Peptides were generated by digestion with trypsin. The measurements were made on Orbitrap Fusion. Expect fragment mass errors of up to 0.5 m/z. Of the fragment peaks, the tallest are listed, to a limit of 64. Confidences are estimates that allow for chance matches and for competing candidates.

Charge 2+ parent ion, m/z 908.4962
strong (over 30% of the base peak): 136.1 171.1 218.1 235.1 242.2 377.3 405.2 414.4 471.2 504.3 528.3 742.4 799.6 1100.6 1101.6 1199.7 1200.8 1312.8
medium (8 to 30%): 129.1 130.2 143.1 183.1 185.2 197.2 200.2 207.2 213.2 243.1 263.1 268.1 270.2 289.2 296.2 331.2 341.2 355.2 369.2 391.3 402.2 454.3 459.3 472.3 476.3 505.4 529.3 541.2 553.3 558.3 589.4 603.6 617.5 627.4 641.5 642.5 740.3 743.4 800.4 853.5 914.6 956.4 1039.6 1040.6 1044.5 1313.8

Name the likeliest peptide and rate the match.
GLAYVLVGEDGTLGGPVAK
ID confidence: confident
Not ruled out: none close

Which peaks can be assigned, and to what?
- 129.1: y1-H2O
- 136.1: imm Y
- 143.1: a2
- 171.1: b2
- 200.2: y2-H2O
- 218.1: y2
- 242.2: b3
- 377.3: a4
- 405.2: b4
- 414.4: y4
- 454.3: y5-NH3
- 471.2: y5
- 472.3: y5 isotope
- 476.3: a5
- 504.3: b5
- 528.3: y6
- 529.3: y6 isotope
- 589.4: a6
- 617.5: b6
- 641.5: y7
- 642.5: y7 isotope
- 742.4: y8
- 743.4: y8 isotope
- 799.6: y9
- 800.4: y9 isotope
- 914.6: y10
- 1100.6: y12
- 1101.6: y12 isotope
- 1199.7: y13
- 1200.8: y13 isotope
- 1312.8: y14
- 1313.8: y14 isotope

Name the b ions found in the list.
b2, b3, b4, b5 and b6.

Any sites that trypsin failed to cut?
None present.

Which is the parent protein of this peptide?
Aspartate--tRNA(Asp/Asn) ligase (aspS, A0QWN3), residues 341 to 359.